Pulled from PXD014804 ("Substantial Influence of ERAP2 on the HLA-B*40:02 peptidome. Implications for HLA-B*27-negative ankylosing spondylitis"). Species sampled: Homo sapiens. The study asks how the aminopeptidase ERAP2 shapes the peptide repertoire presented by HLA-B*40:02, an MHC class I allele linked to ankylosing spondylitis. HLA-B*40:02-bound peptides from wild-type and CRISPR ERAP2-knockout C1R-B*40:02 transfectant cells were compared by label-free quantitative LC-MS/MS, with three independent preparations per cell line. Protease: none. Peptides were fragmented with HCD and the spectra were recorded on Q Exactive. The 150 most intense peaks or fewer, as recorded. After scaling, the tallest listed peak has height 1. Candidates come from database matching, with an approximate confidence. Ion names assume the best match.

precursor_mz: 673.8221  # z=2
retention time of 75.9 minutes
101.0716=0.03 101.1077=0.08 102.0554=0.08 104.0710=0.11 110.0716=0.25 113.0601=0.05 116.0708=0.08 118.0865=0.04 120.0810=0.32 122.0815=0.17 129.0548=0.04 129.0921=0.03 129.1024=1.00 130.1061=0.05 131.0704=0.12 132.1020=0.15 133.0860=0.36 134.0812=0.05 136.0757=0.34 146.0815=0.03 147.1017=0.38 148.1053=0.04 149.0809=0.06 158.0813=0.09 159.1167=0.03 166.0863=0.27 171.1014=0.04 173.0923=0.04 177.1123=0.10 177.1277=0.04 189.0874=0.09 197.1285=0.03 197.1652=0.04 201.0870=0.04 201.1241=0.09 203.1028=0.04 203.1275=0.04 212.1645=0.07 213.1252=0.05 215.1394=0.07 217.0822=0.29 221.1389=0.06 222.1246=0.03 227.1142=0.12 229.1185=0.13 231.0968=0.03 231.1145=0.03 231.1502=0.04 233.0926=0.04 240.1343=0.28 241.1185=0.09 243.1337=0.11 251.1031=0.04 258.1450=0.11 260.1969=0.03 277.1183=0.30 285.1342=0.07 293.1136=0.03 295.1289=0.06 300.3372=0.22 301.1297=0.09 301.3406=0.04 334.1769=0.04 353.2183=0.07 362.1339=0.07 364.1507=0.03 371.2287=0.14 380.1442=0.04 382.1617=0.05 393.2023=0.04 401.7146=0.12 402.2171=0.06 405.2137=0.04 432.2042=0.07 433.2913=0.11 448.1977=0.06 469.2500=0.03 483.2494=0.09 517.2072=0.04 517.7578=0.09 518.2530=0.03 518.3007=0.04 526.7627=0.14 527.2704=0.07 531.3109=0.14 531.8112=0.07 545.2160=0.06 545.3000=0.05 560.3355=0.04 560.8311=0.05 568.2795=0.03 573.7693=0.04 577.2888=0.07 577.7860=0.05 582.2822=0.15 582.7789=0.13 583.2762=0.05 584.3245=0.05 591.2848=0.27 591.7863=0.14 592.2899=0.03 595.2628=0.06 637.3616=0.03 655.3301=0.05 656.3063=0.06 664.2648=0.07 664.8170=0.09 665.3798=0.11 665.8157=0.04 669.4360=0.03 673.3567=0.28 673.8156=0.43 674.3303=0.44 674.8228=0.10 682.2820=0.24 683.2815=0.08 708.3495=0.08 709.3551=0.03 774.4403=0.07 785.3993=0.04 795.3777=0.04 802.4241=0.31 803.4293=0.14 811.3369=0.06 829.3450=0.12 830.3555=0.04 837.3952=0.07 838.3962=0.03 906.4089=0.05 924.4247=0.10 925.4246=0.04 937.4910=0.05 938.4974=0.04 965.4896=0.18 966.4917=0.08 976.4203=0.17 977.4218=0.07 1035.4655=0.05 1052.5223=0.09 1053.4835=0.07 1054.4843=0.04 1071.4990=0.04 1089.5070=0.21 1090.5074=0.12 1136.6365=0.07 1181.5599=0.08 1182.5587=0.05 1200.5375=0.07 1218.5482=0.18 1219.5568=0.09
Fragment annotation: {"166.0863": "y1 +F", "295.1289": "y2 +E", "382.1617": "y3 +S", "682.2820": "y5 +HY", "829.3450": "y6 +F", "976.4203": "y7 +F", "1089.5070": "y8 +I", "1218.5482": "y9 +E", "258.1450": "b2 +KE", "371.2287": "b3 +I", "518.3007": "b4 +F", "802.4241": "b6 +FH", "401.7146": "b6^2+", "965.4896": "b7 +Y", "483.2494": "b7^2+", "1052.5223": "b8 +S", "526.7627": "b8^2+", "1181.5599": "b9 +E", "591.2848": "b9^2+", "277.1183": "y2-H2O", "364.1507": "y3-H2O", "664.2648": "y5-H2O", "811.3369": "y6-H2O", "1071.4990": "y8-H2O", "1200.5375": "y9-H2O", "240.1343": "b2-H2O", "241.1185": "b2-NH3", "353.2183": "b3-H2O", "785.3993": "b6-NH3", "393.2023": "b6-NH3^2+", "517.7578": "b8-H2O^2+", "518.2530": "b8-NH3^2+", "582.2822": "b9-H2O^2+", "101.1077": "a1", "937.4910": "a7", "664.8170": "precursor-H2O^2+", "189.0874": "internal SE-CO", "215.1394": "internal EI-CO", "217.0822": "internal SE", "233.0926": "internal YS-H2O", "243.1337": "internal EI", "251.1031": "internal YS", "285.1342": "internal FH", "301.1297": "internal HY", "362.1339": "internal YSE-H2O", "380.1442": "internal YSE", "432.2042": "internal FFH", "448.1977": "internal FHY", "517.2072": "internal HYSE", "595.2628": "internal FFHY", "102.0554": "imm(E)", "110.0716": "imm(H)", "120.0810": "imm(F)", "136.0757": "imm(Y)", "402.2171": "b6^2+ M+1", "582.7789": "b9-H2O^2+ M+1", "583.2762": "b9-H2O^2+ M+2", "591.7863": "b9^2+ M+1", "592.2899": "b9^2+ M+2", "683.2815": "y5 M+1", "803.4293": "b6 M+1", "830.3555": "y6 M+1", "938.4974": "a7 M+1", "966.4917": "b7 M+1", "977.4218": "y7 M+1", "1090.5074": "y8 M+1", "1182.5587": "b9 M+1", "1219.5568": "y9 M+1"}
Proposed peptide: KEIFFHYSEF
Reliability: 0.99
Modified residues: none
Chemical formula: C67H87N13O17
Calculated mass: 1345.6343 Da
Intensity explained: 51%
From protein: Cold shock domain-containing protein E1 (CSDE1, O75534)